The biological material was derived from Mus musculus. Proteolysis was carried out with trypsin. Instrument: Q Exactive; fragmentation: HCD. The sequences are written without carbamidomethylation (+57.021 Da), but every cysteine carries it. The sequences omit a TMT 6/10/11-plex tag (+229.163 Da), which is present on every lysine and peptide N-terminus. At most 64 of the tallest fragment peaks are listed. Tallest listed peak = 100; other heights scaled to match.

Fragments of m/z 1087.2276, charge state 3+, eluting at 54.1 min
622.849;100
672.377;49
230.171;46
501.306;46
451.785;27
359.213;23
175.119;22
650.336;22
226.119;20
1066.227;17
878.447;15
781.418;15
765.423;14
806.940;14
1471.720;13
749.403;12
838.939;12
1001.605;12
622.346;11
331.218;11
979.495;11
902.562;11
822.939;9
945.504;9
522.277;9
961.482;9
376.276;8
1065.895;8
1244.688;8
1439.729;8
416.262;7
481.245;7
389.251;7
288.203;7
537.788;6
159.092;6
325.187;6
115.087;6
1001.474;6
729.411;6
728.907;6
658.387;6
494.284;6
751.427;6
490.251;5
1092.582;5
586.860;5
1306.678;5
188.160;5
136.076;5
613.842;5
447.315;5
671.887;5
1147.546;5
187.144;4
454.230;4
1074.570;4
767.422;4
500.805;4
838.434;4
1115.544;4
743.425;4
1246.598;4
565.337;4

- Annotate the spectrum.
  m/z 175.119: y1 +R
m/z 288.203: y2 +L
m/z 416.262: y3 +Q
m/z 902.562: y5 +KE
m/z 451.785: y5²⁺
m/z 359.213: b1 +E
m/z 522.277: b2 +Y
m/z 650.336: b3 +Q
m/z 749.403: b4 +V
m/z 878.447: b5 +E
m/z 979.495: b6 +T
m/z 1092.582: b7 +I
m/z 1306.678: b9 +VD
m/z 781.418: y11-H2O²⁺
m/z 961.482: b6-H2O
m/z 1074.570: b7-H2O
m/z 331.218: a1
m/z 494.284: a2
m/z 622.346: a3
m/z 1065.895: parent-CH4SO³⁺
m/z 136.076: imm Y
m/z 230.171: intact tag
m/z 1066.227: parent-CH4SO³⁺ M+1

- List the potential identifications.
  EYQVETIVDTLCTNM(ox)LSDKEQLR - 99%

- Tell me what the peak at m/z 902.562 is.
  m/z 902.562 represents y5, namely the last 5 residues (KEQLR), charge 1+.

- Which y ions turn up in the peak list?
  y1, y2, y3 and y5.

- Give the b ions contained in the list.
  b1, b2, b3, b4, b5, b6, b7 and b9.

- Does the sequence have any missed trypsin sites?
  The missed-cleavage count is 1, with no cut after K19.